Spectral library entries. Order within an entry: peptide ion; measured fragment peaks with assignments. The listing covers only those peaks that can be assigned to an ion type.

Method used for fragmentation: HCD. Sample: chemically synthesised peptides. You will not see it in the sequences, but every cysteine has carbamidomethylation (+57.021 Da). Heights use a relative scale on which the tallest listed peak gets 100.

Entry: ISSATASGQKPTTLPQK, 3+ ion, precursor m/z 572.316
129.103 | 1 y1-H2O
173.129 | 13 a2
183.113 | 2 b2-H2O
201.124 | 28 b2
270.145 | 5 b3-H2O
288.156 | 1 b3
341.182 | 3 b4-H2O
359.193 | 2 b4
372.225 | 3 y3
392.732 | 3 y7++
442.231 | 1 b5-H2O
456.781 | 1 y8++
505.611 | 2 y15+++
531.278 | 1 b6
534.622 | 1 y16+++
549.320 | 4 y10++
566.314 | 26 precursor-H2O+++
592.836 | 9 y11++
628.355 | 12 y12++
678.879 | 21 y13++
714.398 | 13 y14++
748.909 | 5 y15-H2O++
757.913 | 100 y15++
784.454 | 5 y7
792.424 | 6 y16-H2O++
801.430 | 68 y16++
Estimated probability: 0.99

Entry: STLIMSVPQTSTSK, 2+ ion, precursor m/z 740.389
147.112 | 1 y1
161.092 | 2 a2
171.076 | 5 b2-H2O
189.087 | 6 b2
199.180 | 6 internal-LI-CO
215.138 | 1 internal-TL
217.136 | 2 internal-IM-CO
226.118 | 4 internal-PQ
227.175 | 5 internal-LI
234.145 | 2 y2
245.131 | 2 internal-IM
284.160 | 58 b3-H2O
302.170 | 24 b3
314.153 | 2 internal-IMS-H2O
327.165 | 4 internal-PQT
328.223 | 1 internal-TLI
332.162 | 1 internal-IMS
335.192 | 3 y3
387.259 | 6 a4
397.245 | 2 b4-H2O
414.195 | 2 internal-PQTS
415.199 | 2 internal-MSVP
415.255 | 10 b4
422.223 | 6 y4
515.245 | 2 internal-PQTST
523.271 | 11 y5
546.291 | 2 b5
602.279 | 1 internal-PQTSTS
615.312 | 2 b6-H2O
633.324 | 1 b6
651.329 | 2 y6
730.372 | 7 y7-H2O
748.382 | 100 y7
829.443 | 1 b8
847.451 | 12 y8
916.466 | 2 y9-H2O
934.481 | 32 y9
1047.512 | 3 y10-H2O
1065.522 | 44 y10
1178.604 | 11 y11
Estimated probability: 0.99

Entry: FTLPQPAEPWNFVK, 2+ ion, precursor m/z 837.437
147.112 | 6 y1
198.123 | 5 internal-PQ-CO
221.128 | 3 a2
226.118 | 42 internal-PQ
231.112 | 14 b2-H2O
249.123 | 7 b2
344.196 | 13 b3-H2O
523.250 | 4 internal-PQPAE
544.281 | 8 y9++
570.287 | 3 b5-NH3
587.318 | 6 b5
599.305 | 3 y10-H2O++
648.321 | 10 y11-NH3++
656.836 | 100 y11++
713.378 | 26 y12++
790.424 | 15 y6
884.451 | 3 b8
919.461 | 4 y7
990.505 | 3 y8
1087.554 | 82 y9
1198.584 | 4 y10-NH3
1215.612 | 3 y10
1312.666 | 38 y11
Estimated probability: 0.99

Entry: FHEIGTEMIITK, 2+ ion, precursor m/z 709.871
129.102 | 3 y1-H2O
130.086 | 5 y1-NH3
147.113 | 29 y1
159.076 | 6 internal-GT
248.160 | 18 y2
257.140 | 9 a2
285.134 | 100 b2
361.244 | 10 y3
414.177 | 54 b3
474.326 | 3 y4
527.261 | 27 b4
584.287 | 5 b5
605.370 | 4 y5
636.336 | 46 y11++
700.862 | 69 precursor-H2O++
734.409 | 3 y6
814.376 | 3 b7
835.461 | 6 y7
892.480 | 39 y8
945.408 | 5 b8
1005.563 | 35 y9
1058.492 | 10 b9
1134.605 | 74 y10
1171.581 | 10 b10
Estimated probability: 0.99